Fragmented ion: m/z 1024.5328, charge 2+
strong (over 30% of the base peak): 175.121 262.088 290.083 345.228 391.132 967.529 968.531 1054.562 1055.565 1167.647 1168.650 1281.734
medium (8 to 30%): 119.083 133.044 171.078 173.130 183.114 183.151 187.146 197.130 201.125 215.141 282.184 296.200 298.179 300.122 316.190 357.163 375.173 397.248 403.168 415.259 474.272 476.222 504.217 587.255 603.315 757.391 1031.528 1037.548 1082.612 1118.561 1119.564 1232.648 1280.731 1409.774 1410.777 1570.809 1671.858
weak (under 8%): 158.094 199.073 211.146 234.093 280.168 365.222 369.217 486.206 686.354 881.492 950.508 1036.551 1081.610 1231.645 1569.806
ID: VTITC(cam)EIISPIAM(ox)EEGLR - fairly high, 90% or VTITC(cam)EIISP(ox)IAMEEGLR - very low, 10%
Modified residues: carbamidomethylation on C5 and oxidation on M13; Elemental formula: C87H150N22O30S2; Mass error: +8.8 ppm; Matched intensity: 62%; Backbone bonds with an ion: 9 of 17; Protein: Elongation factor Tu (tuf, B8G1W4); Position in protein: 363-380; Protein's organism: Desulfitobacterium hafniense; Precursor neutral mass: 2047.051 Da
Assignments for the first candidate: 133.044 C(cam) immonium, 158.094 y1-NH3+, 173.130 a2+, 175.121 y1+, 183.114 b2-H2O+, 201.125 b2+, 296.200 b3-H2O+, 345.228 y3+, 397.248 b4-H2O+, 415.259 b4+, 474.272 y4+, 603.315 y5+, 686.354 y6-CH4SO+, 757.391 y7-CH4SO+, 967.529 y9-CH4SO+, 968.531 y9-CH4SO+ 13C, 1031.528 y9+, 1054.562 y10-CH4SO+, 1055.565 y10-CH4SO+ 13C, 1118.561 y10+, 1119.564 y10+ 13C, 1167.647 y11-CH4SO+, 1168.650 y11-CH4SO+ 13C, 1231.645 y11+, 1232.648 y11+ 13C, 1280.731 y12-CH4SO+, 1281.734 y12-CH4SO+ 13C, 1409.774 y13-CH4SO+, 1569.806 y14-CH4SO+

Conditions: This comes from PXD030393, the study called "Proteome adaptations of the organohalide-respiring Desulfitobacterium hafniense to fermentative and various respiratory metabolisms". Biological source: Desulfitobacterium hafniense DCB-2. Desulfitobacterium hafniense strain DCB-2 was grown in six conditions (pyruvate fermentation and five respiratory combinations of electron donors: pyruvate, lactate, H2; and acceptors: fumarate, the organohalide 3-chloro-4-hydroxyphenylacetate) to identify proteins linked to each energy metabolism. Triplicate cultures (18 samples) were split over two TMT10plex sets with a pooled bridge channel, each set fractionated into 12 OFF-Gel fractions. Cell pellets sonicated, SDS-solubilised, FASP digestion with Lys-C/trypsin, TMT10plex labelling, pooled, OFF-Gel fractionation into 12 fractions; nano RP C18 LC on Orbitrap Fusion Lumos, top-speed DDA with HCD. Enzyme: trypsin. The peptide ions were fragmented by HCD; the mass spectrometer was Orbitrap Fusion Lumos.